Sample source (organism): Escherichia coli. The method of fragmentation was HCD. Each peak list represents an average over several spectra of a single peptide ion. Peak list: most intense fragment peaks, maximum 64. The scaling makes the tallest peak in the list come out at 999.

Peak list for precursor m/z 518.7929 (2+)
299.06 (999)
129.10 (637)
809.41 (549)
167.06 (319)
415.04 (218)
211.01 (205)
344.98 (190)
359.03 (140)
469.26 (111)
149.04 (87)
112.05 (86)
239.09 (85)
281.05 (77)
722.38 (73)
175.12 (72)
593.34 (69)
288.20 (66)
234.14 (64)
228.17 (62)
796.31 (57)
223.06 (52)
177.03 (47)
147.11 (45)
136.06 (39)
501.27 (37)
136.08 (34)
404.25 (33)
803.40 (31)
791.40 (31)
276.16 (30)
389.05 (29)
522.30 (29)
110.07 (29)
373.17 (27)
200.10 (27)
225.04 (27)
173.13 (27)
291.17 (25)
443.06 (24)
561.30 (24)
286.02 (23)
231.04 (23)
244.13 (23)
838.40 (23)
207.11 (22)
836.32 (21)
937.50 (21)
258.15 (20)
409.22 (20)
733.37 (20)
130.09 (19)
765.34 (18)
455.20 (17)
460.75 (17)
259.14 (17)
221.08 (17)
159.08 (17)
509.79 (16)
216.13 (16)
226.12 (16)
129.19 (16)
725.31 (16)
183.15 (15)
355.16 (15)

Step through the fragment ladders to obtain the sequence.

The precursor at m/z 518.7929 with charge 2+ has a neutral mass of 1035.571 Da.

y ions: C-terminus first, starting mass water plus a proton (19.018):
y1 175.12: +156.10 = R
y3 409.22: +234.10 = a gap that may be A + Y, or F + S, or H + P (this step gives no order)
y4 522.30: +113.08 = L/I
y5 593.34: +71.04 = A
y6 722.38: +129.04 = E
y7 809.41: +87.03 = S
y8 937.50: +128.09 = K
Remaining mass between the last y ion and MH+: 99.08 = V

So far the sequence reads VKSEAL[234.10 Da]R, with masses in place of the unread parts. I and L are not distinguished.

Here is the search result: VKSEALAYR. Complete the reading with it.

AY accounts for the 234.10 gap (calc. 234.100).
Total: 1035.571 Da calculated, 1035.571 Da from the precursor.

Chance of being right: 99%
Ion assignments: imm. Y at 136.08, y1 at 175.12, b2 at 228.17, b5^2 at 258.15, y3 at 409.22, y8-17^2 at 460.75, y8^2 at 469.26, precursor-18^2 at 509.79, y4 at 522.30, y5 at 593.34, y6 at 722.38, y7-18 at 791.40, y7 at 809.41, y8 at 937.50